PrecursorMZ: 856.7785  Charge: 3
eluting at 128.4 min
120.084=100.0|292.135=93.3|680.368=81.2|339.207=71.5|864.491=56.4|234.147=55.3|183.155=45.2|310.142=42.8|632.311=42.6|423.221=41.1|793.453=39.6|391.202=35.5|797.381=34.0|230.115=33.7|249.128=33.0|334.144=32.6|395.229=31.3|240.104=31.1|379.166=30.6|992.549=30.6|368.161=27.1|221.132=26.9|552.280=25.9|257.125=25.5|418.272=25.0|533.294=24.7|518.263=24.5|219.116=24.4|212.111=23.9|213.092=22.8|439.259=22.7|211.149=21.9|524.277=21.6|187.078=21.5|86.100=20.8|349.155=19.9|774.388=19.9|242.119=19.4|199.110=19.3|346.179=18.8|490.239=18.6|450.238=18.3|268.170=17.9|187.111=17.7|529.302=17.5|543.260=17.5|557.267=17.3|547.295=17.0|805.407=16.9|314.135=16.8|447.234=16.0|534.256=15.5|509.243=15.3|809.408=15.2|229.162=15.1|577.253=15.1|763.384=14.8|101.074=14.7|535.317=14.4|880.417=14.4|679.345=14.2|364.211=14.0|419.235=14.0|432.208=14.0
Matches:
1) SGFVSTAFTPDPLQQQAIFDAISK | 0.90
Mods: none
Formula: C117H178N28O37
Calculated mass: 2567.2908 Da
Precursor mass error: +8.9 ppm
Intensity explained: 47%
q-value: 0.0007
Neutral mass: 2567.314 Da
Order not fixed by the main ion series: S1-F3, S5-Q15, A21-I22, S23-K24
Ion assignments: 101.074 = Q immonium | 120.084 = F immonium | 234.147 = y2 | 292.135 = b3 | 310.142 = int PDP | 314.135 = int TPD | 334.144 = int FDA | 339.207 = int PLQ | 346.179 = int FTP | 391.202 = b4 | 418.272 = y4 | 423.221 = int PDPL | 447.234 = int AIFD | 533.294 = y5 | 632.311 = b7-H2O | 679.345 = int PDPLQQ | 680.368 = y6 | 793.453 = y7 | 864.491 = y8 | 992.549 = y9

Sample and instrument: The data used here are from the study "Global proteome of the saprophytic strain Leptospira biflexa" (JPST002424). The study catalogues the global proteome of the saprophytic spirochete Leptospira biflexa serovar Patoc strain Patoc 1 (Paris). It compares the proteome with that of pathogenic Leptospira interrogans by orthology analysis. The runs are gel sections of SDS-PAGE lanes of L. biflexa protein samples. Digestion of the proteins employed trypsin. Data were collected on Q Exactive.